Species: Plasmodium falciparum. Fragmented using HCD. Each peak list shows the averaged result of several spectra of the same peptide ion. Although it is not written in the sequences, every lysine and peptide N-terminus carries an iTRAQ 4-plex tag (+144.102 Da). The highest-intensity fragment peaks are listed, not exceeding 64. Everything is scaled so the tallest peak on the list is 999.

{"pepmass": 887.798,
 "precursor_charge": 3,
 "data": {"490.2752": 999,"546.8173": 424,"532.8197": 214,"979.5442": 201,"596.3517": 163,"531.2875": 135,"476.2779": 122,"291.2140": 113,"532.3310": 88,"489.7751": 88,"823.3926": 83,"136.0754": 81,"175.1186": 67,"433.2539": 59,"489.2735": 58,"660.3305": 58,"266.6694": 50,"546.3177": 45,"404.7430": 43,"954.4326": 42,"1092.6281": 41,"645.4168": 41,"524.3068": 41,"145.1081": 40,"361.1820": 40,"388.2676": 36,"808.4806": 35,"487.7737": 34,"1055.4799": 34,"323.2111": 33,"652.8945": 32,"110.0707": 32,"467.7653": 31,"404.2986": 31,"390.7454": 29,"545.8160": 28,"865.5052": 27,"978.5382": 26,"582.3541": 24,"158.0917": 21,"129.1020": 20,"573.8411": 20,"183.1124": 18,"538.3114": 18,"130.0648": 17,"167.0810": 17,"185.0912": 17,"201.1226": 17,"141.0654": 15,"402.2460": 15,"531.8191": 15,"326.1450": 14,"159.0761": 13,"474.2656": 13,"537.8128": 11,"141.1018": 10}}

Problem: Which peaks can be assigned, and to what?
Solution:
136.0754 → immonium Y
141.0654 → internal-GT-H2O
145.1081 → tag ion
158.0917 → y(1)-NH3
159.0761 → internal-GT
175.1186 → y(1)
183.1124 → internal-LS-H2O
201.1226 → internal-LS
266.6694 → b(2)++
323.2111 → b(3)++
361.1820 → y(3)
404.7430 → b(4)++
433.2539 → b(5)++
474.2656 → y(4)
490.2752 → b(6)++
531.2875 → y(5)
532.3310 → b(2)
537.8128 → b(7)-H2O++
546.8173 → b(7)++
596.3517 → b(8)++
645.4168 → b(3)
652.8945 → b(9)++
660.3305 → y(6)
808.4806 → b(4)
823.3926 → y(7)
865.5052 → b(5)
954.4326 → y(8)
979.5442 → b(6)
1055.4799 → y(9)
1092.6281 → b(7)

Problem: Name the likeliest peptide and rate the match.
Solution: KDLYGNIVLSGGTTMYEGIGER
How sure: confident